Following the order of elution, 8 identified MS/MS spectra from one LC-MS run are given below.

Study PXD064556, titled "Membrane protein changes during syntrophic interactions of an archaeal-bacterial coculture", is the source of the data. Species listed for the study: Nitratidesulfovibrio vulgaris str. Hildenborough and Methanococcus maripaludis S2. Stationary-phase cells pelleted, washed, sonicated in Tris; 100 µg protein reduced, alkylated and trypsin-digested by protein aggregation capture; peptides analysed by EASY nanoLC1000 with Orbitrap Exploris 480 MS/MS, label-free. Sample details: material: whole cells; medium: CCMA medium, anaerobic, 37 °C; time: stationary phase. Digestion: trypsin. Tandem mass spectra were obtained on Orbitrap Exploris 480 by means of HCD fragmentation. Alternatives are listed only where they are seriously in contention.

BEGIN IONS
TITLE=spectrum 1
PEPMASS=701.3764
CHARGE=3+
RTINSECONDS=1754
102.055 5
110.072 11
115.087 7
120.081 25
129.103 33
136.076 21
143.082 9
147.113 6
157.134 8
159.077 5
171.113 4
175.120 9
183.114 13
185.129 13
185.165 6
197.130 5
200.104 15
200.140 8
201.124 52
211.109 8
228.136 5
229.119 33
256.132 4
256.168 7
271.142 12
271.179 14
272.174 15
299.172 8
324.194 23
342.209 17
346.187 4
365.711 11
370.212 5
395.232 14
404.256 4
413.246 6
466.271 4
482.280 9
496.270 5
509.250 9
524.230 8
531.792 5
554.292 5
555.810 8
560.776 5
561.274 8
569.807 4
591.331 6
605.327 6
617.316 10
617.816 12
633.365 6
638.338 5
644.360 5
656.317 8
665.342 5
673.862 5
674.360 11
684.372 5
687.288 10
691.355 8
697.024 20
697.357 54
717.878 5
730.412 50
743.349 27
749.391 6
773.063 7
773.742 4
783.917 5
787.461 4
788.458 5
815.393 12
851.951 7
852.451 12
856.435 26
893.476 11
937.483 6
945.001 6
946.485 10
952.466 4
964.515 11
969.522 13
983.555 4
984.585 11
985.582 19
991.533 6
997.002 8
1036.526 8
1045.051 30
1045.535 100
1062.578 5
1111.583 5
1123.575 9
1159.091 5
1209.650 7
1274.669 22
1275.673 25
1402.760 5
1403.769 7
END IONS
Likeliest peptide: RLKPEYGFFAYPSAASLGK [probable, 90%]
Identified fragments:
* 102.055 = Imm-E
* 120.081 = Imm-F
* 129.103 = y1-H2O
* 136.076 = Imm-Y
* 147.113 = y1
* 365.711 = y8 2+
* 404.256 = y4
* 496.270 = b8 2+
* 569.807 = b9 2+
* 605.327 = b10 2+
* 633.365 = y7
* 730.412 = y8
* 787.461 = b6
* 893.476 = y9
* 964.515 = y10
* 991.533 = b8
* 1111.583 = y11
* 1209.650 = b10
Likely co-fragmented peptide: EVLAAAGVPTGMHYKPAHLLSFYGGGR, charge 4, m/z 700.62; its peaks: y1 175.120, b2 229.119, y4 346.187, y5 509.250, y6 656.317, y7 743.349, y8 856.435, y9 969.522, y12 1274.669, y13 1402.760

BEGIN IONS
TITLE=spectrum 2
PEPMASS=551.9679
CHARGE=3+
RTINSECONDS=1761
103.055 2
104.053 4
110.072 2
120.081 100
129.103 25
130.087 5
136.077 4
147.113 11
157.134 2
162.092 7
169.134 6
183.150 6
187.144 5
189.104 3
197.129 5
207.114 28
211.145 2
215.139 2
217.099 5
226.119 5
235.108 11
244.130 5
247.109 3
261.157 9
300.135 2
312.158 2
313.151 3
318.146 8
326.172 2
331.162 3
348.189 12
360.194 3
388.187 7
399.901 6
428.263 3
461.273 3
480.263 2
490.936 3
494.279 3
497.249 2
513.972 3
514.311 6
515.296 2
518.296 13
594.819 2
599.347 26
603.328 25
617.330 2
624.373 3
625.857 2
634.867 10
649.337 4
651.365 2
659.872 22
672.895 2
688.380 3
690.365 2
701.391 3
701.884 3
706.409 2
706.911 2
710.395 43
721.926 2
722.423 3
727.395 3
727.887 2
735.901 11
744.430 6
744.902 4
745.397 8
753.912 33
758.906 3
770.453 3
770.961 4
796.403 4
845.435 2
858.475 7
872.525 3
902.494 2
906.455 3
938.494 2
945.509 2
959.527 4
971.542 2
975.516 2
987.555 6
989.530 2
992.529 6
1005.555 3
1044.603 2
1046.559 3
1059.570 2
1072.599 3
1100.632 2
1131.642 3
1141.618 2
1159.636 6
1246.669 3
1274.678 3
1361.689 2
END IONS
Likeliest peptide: FSTLGRPVFMGLSNK [secure, 99%]
Identified fragments:
* 104.053 = Imm-M
* 120.081 = Imm-F
* 129.103 = y1-H2O
* 130.087 = y1-NH3
* 147.113 = y1
* 169.134 = PV-CO internal
* 187.144 = TL-CO internal
* 197.129 = PV internal
* 207.114 = a2
* 215.139 = TL internal
* 217.099 = b2-H2O
* 235.108 = b2
* 244.130 = y2-NH3
* 261.157 = y2
* 318.146 = b3-H2O
* 331.162 = y3-NH3
* 348.189 = y3
* 428.263 = TLGR internal
* 461.273 = y4
* 494.279 = b9-H2O 2+
* 518.296 = y5
* 594.819 = y11-NH3 2+
* 603.328 = y11 2+
* 649.337 = y6
* 659.872 = y12 2+
* 701.391 = y13-H2O 2+
* 701.884 = y13-NH3 2+
* 710.395 = y13 2+
* 744.902 = y14-H2O 2+
* 753.912 = y14 2+
* 796.403 = y7
* 992.529 = y9
* 1005.555 = b9

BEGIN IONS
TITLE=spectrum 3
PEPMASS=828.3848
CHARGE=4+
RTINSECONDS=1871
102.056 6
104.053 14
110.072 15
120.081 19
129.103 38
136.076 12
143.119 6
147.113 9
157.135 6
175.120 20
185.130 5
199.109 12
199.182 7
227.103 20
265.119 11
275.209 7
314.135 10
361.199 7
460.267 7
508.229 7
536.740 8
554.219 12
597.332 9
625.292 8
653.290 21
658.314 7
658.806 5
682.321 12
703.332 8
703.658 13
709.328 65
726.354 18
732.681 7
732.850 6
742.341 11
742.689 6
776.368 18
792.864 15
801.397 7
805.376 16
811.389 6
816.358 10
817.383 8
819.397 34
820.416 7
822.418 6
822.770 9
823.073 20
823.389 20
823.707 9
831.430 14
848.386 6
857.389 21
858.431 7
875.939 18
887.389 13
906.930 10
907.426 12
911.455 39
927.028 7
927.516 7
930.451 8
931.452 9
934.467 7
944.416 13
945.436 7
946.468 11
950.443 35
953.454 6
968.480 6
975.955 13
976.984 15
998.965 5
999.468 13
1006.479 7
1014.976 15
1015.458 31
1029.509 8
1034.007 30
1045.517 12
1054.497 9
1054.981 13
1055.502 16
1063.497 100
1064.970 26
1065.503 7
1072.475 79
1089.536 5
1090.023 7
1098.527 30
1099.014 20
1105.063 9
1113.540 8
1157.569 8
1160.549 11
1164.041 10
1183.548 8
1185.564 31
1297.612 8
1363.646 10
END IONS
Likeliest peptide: DDSVHVYAGAGLPESVETGEHDVDAYHVWR [secure, 99%]
Identified fragments:
* 102.056 = Imm-E
* 110.072 = Imm-H
* 136.076 = Imm-Y
* 175.120 = y1
* 199.109 = PE-CO internal
* 227.103 = PE internal
* 314.135 = PES internal
* 361.199 = y2
* 460.267 = y3
* 508.229 = b10 2+
* 536.740 = b11 2+
* 554.219 = b5
* 597.332 = y4
* 653.290 = b6
* 709.328 = y18 3+
* 742.341 = y12 2+
* 792.864 = y13 2+
* 816.358 = b7
* 831.430 = y6
* 848.386 = y14-H2O 2+
* 857.389 = y14 2+
* 887.389 = b8
* 906.930 = y15 2+
* 907.426 = y15 2+ iso1
* 944.416 = b9
* 946.468 = y7
* 950.443 = y16 2+
* 1014.976 = y17 2+
* 1015.458 = b10
* 1045.517 = y8
* 1054.497 = y18-H2O 2+
* 1054.981 = y18-NH3 2+
* 1063.497 = y18 2+
* 1072.475 = b11
* 1157.569 = a12
* 1160.549 = y9
* 1185.564 = b12
* 1297.612 = y10

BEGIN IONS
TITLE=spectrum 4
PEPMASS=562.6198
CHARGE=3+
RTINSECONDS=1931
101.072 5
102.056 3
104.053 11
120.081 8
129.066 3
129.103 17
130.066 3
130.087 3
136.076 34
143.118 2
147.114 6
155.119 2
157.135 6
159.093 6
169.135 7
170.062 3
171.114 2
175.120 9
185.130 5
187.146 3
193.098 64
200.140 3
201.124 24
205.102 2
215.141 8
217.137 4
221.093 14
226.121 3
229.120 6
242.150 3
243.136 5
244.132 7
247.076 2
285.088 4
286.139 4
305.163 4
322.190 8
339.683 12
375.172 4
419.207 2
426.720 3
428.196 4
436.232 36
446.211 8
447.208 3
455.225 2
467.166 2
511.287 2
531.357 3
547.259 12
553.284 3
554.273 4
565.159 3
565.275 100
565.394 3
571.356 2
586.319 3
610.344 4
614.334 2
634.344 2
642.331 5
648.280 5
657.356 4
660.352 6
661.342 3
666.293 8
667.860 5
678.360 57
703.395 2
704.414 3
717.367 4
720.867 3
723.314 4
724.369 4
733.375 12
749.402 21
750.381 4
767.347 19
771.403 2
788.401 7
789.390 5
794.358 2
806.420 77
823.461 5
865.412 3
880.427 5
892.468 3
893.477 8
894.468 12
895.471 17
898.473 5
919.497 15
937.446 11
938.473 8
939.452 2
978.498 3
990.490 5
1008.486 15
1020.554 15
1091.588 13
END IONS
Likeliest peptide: GYMDKATLGALENFR [secure, 99%]
Identified fragments:
* 101.072 = GA-CO internal
* 102.056 = Imm-E
* 104.053 = Imm-M
* 120.081 = Imm-F
* 129.066 = GA internal
* 136.076 = Imm-Y
* 143.118 = LG-CO internal
* 157.135 = AL-CO internal
* 171.114 = LG internal
* 175.120 = y1
* 185.130 = AL internal
* 187.146 = TL-CO internal
* 193.098 = a2
* 200.140 = KA internal
* 215.141 = TL internal
* 221.093 = b2
* 242.150 = LGA internal
* 243.136 = LE internal
* 244.132 = DK internal
* 247.076 = MD internal
* 305.163 = y2-NH3
* 322.190 = y2
* 339.683 = y5 2+
* 375.172 = b7-H2O 2+
* 419.207 = y3-NH3
* 436.232 = y3
* 446.211 = MDKA internal
* 467.166 = b4
* 547.259 = y4-H2O
* 565.275 = y4
* 610.344 = y11 2+
* 648.280 = b6-H2O
* 660.352 = y5-H2O
* 661.342 = y5-NH3
* 666.293 = b6
* 667.860 = y12 2+
* 678.360 = y5
* 724.369 = y13-H2O 2+
* 733.375 = y13 2+
* 749.402 = y6
* 767.347 = b7
* 788.401 = y7-H2O
* 789.390 = y7-NH3
* 806.420 = y7
* 880.427 = b8
* 919.497 = y8
* 937.446 = b9
* 990.490 = b10-H2O
* 1008.486 = b10
* 1020.554 = y9
* 1091.588 = y10

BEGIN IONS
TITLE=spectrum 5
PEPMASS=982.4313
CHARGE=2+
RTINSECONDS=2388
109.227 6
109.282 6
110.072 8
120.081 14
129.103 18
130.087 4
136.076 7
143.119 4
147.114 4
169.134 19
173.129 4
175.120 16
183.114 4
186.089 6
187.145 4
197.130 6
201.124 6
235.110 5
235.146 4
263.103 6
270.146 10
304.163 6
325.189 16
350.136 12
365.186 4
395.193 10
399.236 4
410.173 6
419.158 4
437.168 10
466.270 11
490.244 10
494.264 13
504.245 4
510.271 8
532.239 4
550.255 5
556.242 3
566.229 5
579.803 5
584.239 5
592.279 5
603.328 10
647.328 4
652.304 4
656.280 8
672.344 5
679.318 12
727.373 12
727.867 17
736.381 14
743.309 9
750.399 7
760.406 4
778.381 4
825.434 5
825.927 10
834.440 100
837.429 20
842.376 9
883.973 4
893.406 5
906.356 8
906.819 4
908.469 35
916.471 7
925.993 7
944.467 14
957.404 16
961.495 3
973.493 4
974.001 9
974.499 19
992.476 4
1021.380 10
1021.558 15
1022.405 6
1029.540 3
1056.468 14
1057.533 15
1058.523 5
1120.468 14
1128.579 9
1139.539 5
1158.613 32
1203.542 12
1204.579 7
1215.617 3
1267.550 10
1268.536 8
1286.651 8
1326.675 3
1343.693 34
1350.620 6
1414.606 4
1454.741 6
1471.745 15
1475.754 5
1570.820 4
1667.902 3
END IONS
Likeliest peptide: ISSFDFFVDYSGSM[Oxidation]AM[Oxidation]K [secure, 99%]
Identified fragments:
* 120.081 = Imm-F
* 129.103 = y1-H2O
* 130.087 = y1-NH3
* 136.076 = Imm-Y
* 147.114 = y1
* 173.129 = a2
* 183.114 = b2-H2O
* 201.124 = b2
* 270.146 = b3-H2O
* 365.186 = y3
* 532.239 = b5-H2O
* 550.255 = b5
* 592.279 = y6-CH4SO
* 656.280 = y6
* 679.318 = b6-H2O
* 743.309 = y7
* 842.376 = y8-CH4SO
* 957.404 = y9-CH4SO
* 1056.468 = y10-CH4SO
* 1120.468 = y10
* 1203.542 = b10-H2O
* 1267.550 = y11
* 1414.606 = y12

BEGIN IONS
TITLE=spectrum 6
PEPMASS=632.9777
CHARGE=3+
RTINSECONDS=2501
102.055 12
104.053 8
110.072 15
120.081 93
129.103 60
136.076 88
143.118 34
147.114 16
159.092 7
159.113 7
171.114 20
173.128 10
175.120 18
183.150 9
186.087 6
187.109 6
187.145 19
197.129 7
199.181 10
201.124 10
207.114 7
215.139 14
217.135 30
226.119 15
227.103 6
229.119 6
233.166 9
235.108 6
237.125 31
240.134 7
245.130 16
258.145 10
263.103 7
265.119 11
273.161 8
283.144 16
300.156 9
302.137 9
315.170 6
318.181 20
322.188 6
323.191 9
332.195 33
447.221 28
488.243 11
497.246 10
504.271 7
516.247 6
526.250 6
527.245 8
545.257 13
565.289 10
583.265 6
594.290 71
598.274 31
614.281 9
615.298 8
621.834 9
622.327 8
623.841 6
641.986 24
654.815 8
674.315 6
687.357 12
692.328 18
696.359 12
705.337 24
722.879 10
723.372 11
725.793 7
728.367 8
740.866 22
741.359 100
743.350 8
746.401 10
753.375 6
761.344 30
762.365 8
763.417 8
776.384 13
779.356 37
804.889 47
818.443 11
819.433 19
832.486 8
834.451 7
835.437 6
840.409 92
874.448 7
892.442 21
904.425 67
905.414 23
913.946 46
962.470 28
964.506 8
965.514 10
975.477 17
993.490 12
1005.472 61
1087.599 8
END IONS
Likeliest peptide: DKSVDFSITYFFDGQK [secure, 99%]
Identified fragments:
* 120.081 = Imm-F
* 129.103 = y1-H2O
* 136.076 = Imm-Y
* 147.114 = y1
* 159.113 = SV-CO internal
* 173.128 = SI-CO internal
* 186.087 = GQ internal
* 187.109 = SV internal
* 187.145 = IT-CO internal
* 197.129 = IT-H2O internal
* 201.124 = SI internal
* 207.114 = FS-CO internal
* 215.139 = IT internal
* 226.119 = b2-H2O
* 227.103 = b2-NH3
* 235.108 = FS internal
* 237.125 = TY-CO internal
* 258.145 = y2-NH3
* 263.103 = DF internal
* 265.119 = TY internal
* 302.137 = SVD internal
* 315.170 = y3-NH3
* 332.195 = y3
* 447.221 = y4
* 488.243 = b9-H2O 2+
* 497.246 = b9 2+
* 527.245 = b5-H2O
* 545.257 = b5
* 594.290 = y5
* 674.315 = b6-H2O
* 692.328 = b6
* 741.359 = y6
* 761.344 = b7-H2O
* 779.356 = b7
* 892.442 = b8
* 904.425 = y7
* 975.477 = b9-H2O
* 993.490 = b9
* 1005.472 = y8

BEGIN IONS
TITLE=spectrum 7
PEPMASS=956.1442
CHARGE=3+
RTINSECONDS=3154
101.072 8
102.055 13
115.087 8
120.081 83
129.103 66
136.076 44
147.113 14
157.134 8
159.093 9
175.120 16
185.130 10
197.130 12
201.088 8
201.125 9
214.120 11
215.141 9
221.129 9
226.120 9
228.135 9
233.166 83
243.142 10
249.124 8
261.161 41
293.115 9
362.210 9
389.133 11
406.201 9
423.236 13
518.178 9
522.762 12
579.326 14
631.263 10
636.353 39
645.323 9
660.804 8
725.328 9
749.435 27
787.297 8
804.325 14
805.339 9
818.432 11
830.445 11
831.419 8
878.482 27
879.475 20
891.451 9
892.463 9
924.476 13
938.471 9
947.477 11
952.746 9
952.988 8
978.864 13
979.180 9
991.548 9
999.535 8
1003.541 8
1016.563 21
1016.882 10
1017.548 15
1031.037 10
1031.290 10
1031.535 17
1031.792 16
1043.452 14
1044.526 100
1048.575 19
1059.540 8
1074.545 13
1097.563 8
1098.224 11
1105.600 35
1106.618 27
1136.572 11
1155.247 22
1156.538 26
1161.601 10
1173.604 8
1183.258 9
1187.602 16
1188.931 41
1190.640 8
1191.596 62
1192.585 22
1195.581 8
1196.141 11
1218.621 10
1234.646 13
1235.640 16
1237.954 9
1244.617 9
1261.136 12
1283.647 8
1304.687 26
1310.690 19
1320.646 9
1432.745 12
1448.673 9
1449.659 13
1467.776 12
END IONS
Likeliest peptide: YGENPDQPAALYELAEGGLELGGVTFR [secure, 99%]
Identified fragments:
* 101.072 = Imm-Q
* 102.055 = Imm-E
* 120.081 = Imm-F
* 136.076 = Imm-Y
* 175.120 = y1
* 214.120 = GGV internal
* 228.135 = GGL internal
* 406.201 = y3-NH3
* 423.236 = y3
* 579.326 = y5
* 636.353 = y6
* 749.435 = y7
* 787.297 = b7-NH3
* 804.325 = b7
* 878.482 = y8
* 991.548 = y9
* 1031.535 = y10-NH3
* 1043.452 = b10
* 1048.575 = y10
* 1105.600 = y11
* 1156.538 = b11
* 1234.646 = y12
* 1235.640 = y12 iso1
Likely co-fragmented peptide: IFTGDDELADELDSRFLIDINKLFPEEQAETLK, charge 4, m/z 956.99; its peaks: y1 147.113, b2 261.161, b3 362.210, y7 818.432, y8 947.477, y9 1044.526, y10 1191.596, y11 1304.687

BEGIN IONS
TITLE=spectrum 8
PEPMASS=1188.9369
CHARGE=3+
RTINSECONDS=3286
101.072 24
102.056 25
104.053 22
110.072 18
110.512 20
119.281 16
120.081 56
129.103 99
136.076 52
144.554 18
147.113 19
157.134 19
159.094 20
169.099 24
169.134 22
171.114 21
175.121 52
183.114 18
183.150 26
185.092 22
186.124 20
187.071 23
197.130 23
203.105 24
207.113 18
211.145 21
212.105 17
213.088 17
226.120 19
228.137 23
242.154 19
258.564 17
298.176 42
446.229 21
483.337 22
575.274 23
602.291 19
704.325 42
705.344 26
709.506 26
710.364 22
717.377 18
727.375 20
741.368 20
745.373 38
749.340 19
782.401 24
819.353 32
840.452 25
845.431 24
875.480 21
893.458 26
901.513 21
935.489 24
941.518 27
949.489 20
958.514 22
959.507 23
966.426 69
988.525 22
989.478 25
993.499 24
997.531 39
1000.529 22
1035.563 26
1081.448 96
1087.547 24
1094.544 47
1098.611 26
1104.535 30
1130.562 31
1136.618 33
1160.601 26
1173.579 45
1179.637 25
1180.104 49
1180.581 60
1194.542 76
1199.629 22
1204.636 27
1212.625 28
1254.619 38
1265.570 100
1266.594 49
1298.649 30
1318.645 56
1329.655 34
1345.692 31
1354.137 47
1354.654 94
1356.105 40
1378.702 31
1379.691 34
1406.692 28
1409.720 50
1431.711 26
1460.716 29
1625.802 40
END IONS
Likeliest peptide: TTLSDNLLAGAGMISKELAGDQLALDFDEEEAAR [probable, 90%]
Identified fragments:
* 101.072 = Imm-Q
* 102.056 = Imm-E
* 104.053 = Imm-M
* 120.081 = Imm-F
* 175.121 = y1
* 185.092 = b2-H2O
* 203.105 = b2
* 242.154 = LAG internal
* 298.176 = b3-H2O
* 446.229 = y4
* 575.274 = y5
* 704.325 = y6
* 717.377 = a7
* 727.375 = b7-H2O
* 745.373 = b7
* 819.353 = y7
* 840.452 = b8-H2O
* 935.489 = b19-NH3 2+
* 966.426 = y8
* 1081.448 = y9
* 1194.542 = y10
* 1254.619 = y23 2+
* 1265.570 = y11
* 1318.645 = y25 2+
* 1354.137 = y26 2+